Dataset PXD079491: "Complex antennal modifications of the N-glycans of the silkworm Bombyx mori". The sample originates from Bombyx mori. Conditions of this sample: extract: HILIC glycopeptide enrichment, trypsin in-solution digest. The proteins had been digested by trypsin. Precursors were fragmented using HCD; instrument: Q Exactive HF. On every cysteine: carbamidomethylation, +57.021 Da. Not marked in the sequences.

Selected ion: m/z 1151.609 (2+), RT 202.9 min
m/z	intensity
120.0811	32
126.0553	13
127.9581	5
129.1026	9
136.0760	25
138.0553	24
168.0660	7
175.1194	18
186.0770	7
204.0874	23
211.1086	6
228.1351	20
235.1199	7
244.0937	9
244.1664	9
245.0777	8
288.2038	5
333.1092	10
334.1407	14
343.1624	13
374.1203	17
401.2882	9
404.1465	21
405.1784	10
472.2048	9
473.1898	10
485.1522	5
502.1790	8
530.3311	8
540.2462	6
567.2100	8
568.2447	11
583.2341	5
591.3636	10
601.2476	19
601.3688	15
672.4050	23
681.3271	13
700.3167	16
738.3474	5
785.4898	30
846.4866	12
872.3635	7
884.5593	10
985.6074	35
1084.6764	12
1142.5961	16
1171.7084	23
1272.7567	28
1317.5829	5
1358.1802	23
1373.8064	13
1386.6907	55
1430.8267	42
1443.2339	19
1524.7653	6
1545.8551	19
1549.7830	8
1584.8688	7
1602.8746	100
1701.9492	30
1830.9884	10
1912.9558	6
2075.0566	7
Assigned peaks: 175.1194 (y1 +R), 288.2038 (y2 +L), 401.2882 (y3 +L), 530.3311 (y4 +E), 601.3688 (y5 +A), 672.4050 (y6 +A), 785.4898 (y7 +L), 884.5593 (y8 +V), 985.6074 (y9 +T), 1084.6764 (y10 +V), 1171.7084 (y11 +S), 1272.7567 (y12 +T), 1373.8064 (y13 +T), 1430.8267 (y14 +G), 1545.8551 (y15 +D), 1602.8746 (y16 +G), 1701.9492 (y17 +V), 1830.9884 (y18 +E), 2075.0566 (y20 +DE), 228.1351 (b2 +VQ), 343.1624 (b3 +D), 472.2048 (b4 +E), 601.2476 (b5 +E), 700.3167 (b6 +V), 872.3635 (b8 +GD), 1317.5829 (b13), 1584.8688 (y16-18), 211.1086 (b2-17), 583.2341 (b5-18), 1142.5961 (precursor-18(2+)), 244.0937 (internal-QD), 245.0777 (internal-DE), 374.1203 (internal-DEE), 473.1898 (internal-DEEV), 502.1790 (internal-QDEE)
Top candidate: VQDEEVGDGTTSVTVLAAELLR, probability 0.99
Mods: none; Monoisotopic mass: 2301.1700 Da; From protein: T-complex protein 1 subunit beta (Q2F6C2); Location: 89-110; Residues whose order the peaks leave open: V1-Q2
Apparently also in the isolation window: GEFAYIGPDGVTYAVTYVANEGGFQPSAPHIPK, charge 3, m/z 1151.58; its peaks: 244.1664 (y2), 334.1407 (b3), 405.1784 (b4), 568.2447 (b5), 591.3636 (y5), 681.3271 (b6), 738.3474 (b7), 846.4866 (y8), 1549.7830 (y15), 1912.9558 (y18)